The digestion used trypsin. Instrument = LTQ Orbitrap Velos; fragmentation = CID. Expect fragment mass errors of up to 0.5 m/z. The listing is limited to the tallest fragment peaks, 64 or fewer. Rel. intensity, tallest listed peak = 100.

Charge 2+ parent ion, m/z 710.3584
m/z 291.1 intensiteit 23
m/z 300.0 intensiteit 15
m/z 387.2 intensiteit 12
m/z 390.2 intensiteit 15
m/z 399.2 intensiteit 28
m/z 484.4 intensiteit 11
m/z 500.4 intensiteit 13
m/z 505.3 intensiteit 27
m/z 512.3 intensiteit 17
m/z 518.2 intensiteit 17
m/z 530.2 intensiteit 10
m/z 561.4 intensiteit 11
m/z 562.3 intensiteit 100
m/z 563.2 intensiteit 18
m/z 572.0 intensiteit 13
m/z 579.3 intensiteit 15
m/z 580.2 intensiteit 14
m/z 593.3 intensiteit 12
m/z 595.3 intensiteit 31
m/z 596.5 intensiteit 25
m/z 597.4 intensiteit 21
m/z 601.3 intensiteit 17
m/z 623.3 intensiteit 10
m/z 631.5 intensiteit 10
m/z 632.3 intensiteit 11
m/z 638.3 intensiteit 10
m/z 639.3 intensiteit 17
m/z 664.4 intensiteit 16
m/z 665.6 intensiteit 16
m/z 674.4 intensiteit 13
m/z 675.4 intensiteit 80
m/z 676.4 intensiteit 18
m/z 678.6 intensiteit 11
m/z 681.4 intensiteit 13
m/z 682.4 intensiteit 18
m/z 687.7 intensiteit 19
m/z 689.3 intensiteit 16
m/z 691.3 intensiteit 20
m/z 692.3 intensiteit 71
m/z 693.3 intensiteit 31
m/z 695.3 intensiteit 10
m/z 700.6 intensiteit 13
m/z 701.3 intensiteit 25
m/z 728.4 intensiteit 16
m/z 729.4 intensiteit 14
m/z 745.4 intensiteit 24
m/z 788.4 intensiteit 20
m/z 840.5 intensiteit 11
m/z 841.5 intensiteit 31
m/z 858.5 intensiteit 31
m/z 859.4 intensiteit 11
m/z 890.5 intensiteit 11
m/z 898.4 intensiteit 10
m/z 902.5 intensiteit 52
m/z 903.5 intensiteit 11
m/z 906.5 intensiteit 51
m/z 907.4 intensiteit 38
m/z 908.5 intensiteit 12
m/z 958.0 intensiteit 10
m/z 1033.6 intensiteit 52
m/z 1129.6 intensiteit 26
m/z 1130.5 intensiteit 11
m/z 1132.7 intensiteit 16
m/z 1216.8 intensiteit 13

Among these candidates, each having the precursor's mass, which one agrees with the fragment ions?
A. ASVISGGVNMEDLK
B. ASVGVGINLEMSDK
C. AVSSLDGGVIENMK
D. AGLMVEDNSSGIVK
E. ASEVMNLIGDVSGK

It's E: ASEVMNLIGDVSGK. Number of matched b and y ions: 3 for A, 2 for B, 2 for C, 2 for D and 18 for E.

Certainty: very strong
Annotated peaks: 562.3 y6, 675.4 y7, 902.5 y9, 1033.6 y10, 858.5 b8, 505.3 y5, 1129.6 b11, 701.3 p-H2O++, 745.4 b7, 291.1 y3, 788.4 y8, 676.4 y7 M+1, 563.2 y6 M+1, 518.2 b5, 1132.7 y11, 728.4 b7-NH3, 390.2 y4, 387.2 b4, 1130.5 b11 M+1, 840.5 b8-H2O, 632.3 b6, 903.5 y9 M+1, 859.4 b8 M+1, 631.5 y12++, 898.4 b9-NH3